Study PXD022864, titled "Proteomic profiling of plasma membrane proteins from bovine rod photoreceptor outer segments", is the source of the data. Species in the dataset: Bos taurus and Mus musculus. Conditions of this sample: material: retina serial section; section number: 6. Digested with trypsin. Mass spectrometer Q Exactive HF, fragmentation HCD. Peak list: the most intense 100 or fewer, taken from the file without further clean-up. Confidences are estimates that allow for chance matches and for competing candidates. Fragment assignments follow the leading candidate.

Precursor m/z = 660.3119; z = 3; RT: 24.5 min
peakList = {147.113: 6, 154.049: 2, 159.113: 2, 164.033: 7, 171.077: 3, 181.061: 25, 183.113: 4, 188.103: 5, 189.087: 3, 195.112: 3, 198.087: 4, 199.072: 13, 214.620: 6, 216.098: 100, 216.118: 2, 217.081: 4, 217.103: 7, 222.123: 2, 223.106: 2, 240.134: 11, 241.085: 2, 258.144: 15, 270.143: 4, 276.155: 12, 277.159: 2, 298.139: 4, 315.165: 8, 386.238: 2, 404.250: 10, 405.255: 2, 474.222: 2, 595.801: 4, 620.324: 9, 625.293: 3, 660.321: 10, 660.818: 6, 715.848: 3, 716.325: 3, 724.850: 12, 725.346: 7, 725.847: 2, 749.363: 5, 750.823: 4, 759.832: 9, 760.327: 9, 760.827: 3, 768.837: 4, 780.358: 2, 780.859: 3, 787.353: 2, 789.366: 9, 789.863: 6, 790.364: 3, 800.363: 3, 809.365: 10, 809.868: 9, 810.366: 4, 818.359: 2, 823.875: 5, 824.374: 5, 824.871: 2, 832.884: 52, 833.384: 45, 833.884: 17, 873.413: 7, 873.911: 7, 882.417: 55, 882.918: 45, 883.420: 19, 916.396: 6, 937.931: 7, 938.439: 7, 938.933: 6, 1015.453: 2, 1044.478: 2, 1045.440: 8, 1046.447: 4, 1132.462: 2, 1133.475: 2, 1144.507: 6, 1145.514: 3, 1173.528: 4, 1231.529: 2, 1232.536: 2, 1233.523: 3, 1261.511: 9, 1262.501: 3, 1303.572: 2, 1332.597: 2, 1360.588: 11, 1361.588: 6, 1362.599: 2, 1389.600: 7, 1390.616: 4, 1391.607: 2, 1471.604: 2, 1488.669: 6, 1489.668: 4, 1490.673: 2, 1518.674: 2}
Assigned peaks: y1+ (147.113), y2+ (276.155), y3+ (404.250), y5+ (620.324), y6+ (749.363), y10++ (595.801), y12++ (724.850), y13++ (789.366), y14++ (832.884), y15++ (882.417), b2+ (216.098), b3+ (315.165), y2-H2O+ (258.144), y3-H2O+ (386.238), y13-H2O++ (780.358), y13-NH3++ (780.859), y14-H2O++ (823.875), y15-H2O++ (873.413), y16-NH3++ (937.931), b2-H2O+ (198.087), b2-NH3+ (199.072), b3-NH3+ (298.139), a2+ (188.103), internal SE-CO (189.087), internal SE (217.081), internal ESEK (474.222), b2+ M+1 (217.103), y2+ M+1 (277.159), y3+ M+1 (405.255), y12++ M+1 (725.346), y12++ M+2 (725.847), y13++ M+1 (789.863), y13++ M+2 (790.364), y14-H2O++ M+1 (824.374), y14-H2O++ M+2 (824.871), y14++ M+1 (833.384), y14++ M+2 (833.884), y15-H2O++ M+1 (873.911), y15++ M+1 (882.918), y15++ M+2 (883.420), y16-NH3++ M+1 (938.439), y16-NH3++ M+2 (938.933)
Top candidate: SQVSEEEGREVESEKEK [0.99]
Formula: C79H131N23O36; Precursor mass error: +0.6 ppm; Bonds covered: 10 of 16; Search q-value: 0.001